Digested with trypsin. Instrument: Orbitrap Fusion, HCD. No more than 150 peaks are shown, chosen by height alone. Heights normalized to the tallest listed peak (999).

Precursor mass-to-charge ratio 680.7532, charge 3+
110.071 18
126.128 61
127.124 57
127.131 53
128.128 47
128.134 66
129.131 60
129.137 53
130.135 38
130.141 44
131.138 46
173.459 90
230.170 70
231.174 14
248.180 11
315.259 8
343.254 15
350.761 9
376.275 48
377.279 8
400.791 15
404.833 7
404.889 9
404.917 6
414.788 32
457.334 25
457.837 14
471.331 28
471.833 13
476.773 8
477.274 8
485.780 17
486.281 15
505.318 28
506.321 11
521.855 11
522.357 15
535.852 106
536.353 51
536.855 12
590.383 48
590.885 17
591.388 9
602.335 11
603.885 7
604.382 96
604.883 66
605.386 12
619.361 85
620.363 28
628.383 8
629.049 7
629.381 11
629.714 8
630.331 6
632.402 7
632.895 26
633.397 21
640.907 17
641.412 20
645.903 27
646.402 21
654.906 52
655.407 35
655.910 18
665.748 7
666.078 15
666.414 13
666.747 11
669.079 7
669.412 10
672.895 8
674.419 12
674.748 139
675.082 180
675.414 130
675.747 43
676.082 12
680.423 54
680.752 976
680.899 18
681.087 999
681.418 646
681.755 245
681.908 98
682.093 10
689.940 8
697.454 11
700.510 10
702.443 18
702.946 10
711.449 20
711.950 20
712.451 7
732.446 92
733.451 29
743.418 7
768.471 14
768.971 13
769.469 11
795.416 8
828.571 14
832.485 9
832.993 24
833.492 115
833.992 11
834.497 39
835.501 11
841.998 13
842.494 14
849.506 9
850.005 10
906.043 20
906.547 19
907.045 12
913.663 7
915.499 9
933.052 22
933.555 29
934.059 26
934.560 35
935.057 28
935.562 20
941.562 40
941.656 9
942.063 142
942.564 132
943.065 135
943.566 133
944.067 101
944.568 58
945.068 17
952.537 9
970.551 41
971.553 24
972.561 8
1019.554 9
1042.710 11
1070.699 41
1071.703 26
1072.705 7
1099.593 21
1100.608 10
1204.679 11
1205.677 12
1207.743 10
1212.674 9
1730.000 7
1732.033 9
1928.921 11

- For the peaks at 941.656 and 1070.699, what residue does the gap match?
  Observed difference: 129.043. Matching residue: glutamate (E). Residue mass: 129.043.

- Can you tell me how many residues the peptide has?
  The peptide is 11 residues long.

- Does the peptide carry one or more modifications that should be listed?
  Yes, modified as follows: a TMT 6/10/11-plex tag on the N-terminus, a TMT 6/10/11-plex tag on K2 and a TMT 6/10/11-plex tag on K11.

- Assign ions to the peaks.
  110.07 is Imm-H; 126.13 is reporter ion; 127.12 is reporter ion; 127.13 is reporter ion; 128.13 is reporter ion; 128.13 is reporter ion; 129.13 is reporter ion; 129.14 is reporter ion; 130.14 is reporter ion; 130.14 is reporter ion; 131.14 is reporter ion; 230.17 is cleaved tag; 231.17 is cleaved tag+i; 315.26 is a1; 343.25 is b1; 350.76 is b2²⁺; 376.28 is y1; 377.28 is y1+i; 414.79 is b3²⁺; 471.33 is b4²⁺; 471.83 is b4²⁺+i; 476.77 is y6-H2O²⁺; 477.27 is y6-H2O²⁺+i; 485.78 is y6²⁺; 486.28 is y6²⁺+i; 505.32 is y2; 506.32 is y2+i; 535.85 is b5²⁺; 536.35 is b5²⁺+i; 536.86 is b5²⁺+2i; 602.34 is y3-NH3; 604.38 is b6²⁺; 604.88 is b6²⁺+i; 605.39 is b6²⁺+2i; 619.36 is y3; 620.36 is y3+i; 645.90 is b7-H2O²⁺; 646.40 is b7-H2O²⁺+i; 654.91 is b7²⁺; 655.41 is b7²⁺+i; 655.91 is b7²⁺+2i; 674.75 is prec-H2O³⁺; 675.08 is prec-H2O³⁺+i; 675.41 is prec-H2O³⁺+2i; 675.75 is prec-H2O³⁺+3i; 680.75 is prec³⁺; 681.09 is prec³⁺+i; 681.42 is prec³⁺+2i; 681.76 is prec³⁺+3i; 700.51 is b2; 702.44 is b8-H2O²⁺; 702.95 is b8-H2O²⁺+i; 711.45 is b8²⁺; 711.95 is b8²⁺+i; 712.45 is b8²⁺+2i; 732.45 is y4; 733.45 is y4+i; 768.47 is b9²⁺; 768.97 is b9²⁺+i; 769.47 is b9²⁺+2i; 828.57 is b3; 832.99 is b10²⁺; 833.49 is y5; 834.50 is y5+i; 835.50 is y5+2i; 849.51 is y10²⁺; 850.01 is y10²⁺+i; 913.66 is a4; 941.66 is b4; 952.54 is y6-H2O; 970.55 is y6; 971.55 is y6+i; 972.56 is y6+2i; 1070.70 is b5; 1071.70 is b5+i; 1072.71 is b5+2i; 1099.59 is y7; 1212.67 is y8

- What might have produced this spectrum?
  (tmt)-LK(tmt)QIEHTLNEK(tmt) (confidence 0.99)

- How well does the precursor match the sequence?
  Calculated m/z: 680.7522; error: +1.5 ppm.

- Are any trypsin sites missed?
  1 missed, following K2.